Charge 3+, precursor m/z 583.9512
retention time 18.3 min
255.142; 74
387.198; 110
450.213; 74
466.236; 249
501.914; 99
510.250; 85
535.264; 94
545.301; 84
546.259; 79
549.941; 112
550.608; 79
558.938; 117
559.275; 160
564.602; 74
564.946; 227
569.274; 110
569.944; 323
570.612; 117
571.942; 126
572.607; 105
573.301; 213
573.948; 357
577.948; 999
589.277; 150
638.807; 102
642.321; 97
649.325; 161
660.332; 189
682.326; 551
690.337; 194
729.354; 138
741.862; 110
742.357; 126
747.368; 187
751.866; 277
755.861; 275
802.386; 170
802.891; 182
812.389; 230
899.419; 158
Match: [+42.0106]-STRSVSSSSYRRMFG, strong
Modified residues: acetylation on the N-terminus | Calculated monoisotopic mass: 1748.8264 Da | Precursor mass error: +3.1 ppm | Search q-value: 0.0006 | Protein: Vimentin (Vim, P20152) | Position in protein: 2-16 | Observed mass: 1748.832 Da
Matched peaks: 387.20 b3, 450.21 y7-NH3^2+, 510.25 y4, 573.30 b5, 577.95 prec-H2O^3+, 589.28 y10^2+, 638.81 y11^2+, 642.32 b6-H2O, 649.33 y5-NH3, 660.33 b6, 682.33 y12^2+, 690.34 b12-NH3^2+, 729.35 b7-H2O, 747.37 b7, 751.87 y13-NH3^2+, 755.86 b13-NH3^2+, 802.39 y14-NH3^2+, 802.89 y14-NH3^2+ isotope, 812.39 y6-NH3, 899.42 y7-NH3

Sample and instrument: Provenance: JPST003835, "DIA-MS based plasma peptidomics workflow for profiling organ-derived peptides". Species of origin: Mus musculus. Recorded for this sample: material: pancreas; extract: endogenous peptide extract. No protease step here; the peptides were measured undigested. Measurements were performed with timsTOF HT as the instrument.